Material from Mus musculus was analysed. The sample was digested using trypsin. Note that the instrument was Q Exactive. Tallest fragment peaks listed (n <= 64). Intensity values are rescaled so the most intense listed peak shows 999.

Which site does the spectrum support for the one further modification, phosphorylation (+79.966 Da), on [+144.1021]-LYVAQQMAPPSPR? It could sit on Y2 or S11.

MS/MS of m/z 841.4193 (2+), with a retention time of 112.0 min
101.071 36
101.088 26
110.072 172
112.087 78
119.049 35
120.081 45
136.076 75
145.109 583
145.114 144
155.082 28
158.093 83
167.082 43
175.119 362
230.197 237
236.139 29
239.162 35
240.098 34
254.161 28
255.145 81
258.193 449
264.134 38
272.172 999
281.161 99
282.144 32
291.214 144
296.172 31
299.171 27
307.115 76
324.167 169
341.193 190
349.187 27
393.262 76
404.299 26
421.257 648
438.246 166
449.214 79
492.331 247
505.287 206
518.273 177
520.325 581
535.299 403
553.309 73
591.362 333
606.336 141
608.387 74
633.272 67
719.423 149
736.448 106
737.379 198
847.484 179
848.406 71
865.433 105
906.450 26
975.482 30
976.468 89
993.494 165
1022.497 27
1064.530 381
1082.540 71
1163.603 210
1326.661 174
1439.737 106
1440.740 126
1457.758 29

Localization to S11 is in line with b2 at 421.257, b3 at 520.325 and b4 at 591.362; localization to Y2 is not. Localized to S11: [+144.1021]-LYVAQQMAPPS[+79.9663]PR.

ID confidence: 99%
Ion assignments:
101.07,Imm-Q
112.09,Imm-R-NH3
136.08,Imm-Y
145.11,cleaved tag
158.09,y1-NH3
175.12,y1
230.20,a1
254.16,y2-H2O
255.15,y2-NH3
258.19,b1
272.17,y2
299.17,internal VAQ
341.19,y3-H3PO4
393.26,a2
421.26,b2
438.25,y4-H3PO4
492.33,a3
520.33,b3
535.30,y5-H3PO4
591.36,b4
606.34,y6-H3PO4
633.27,y5
719.42,b5
737.38,y7-H3PO4
847.48,b6
865.43,y8-H3PO4
993.49,y9-H3PO4
1064.53,y10-H3PO4
1163.60,y11-H3PO4
1326.66,y12-H3PO4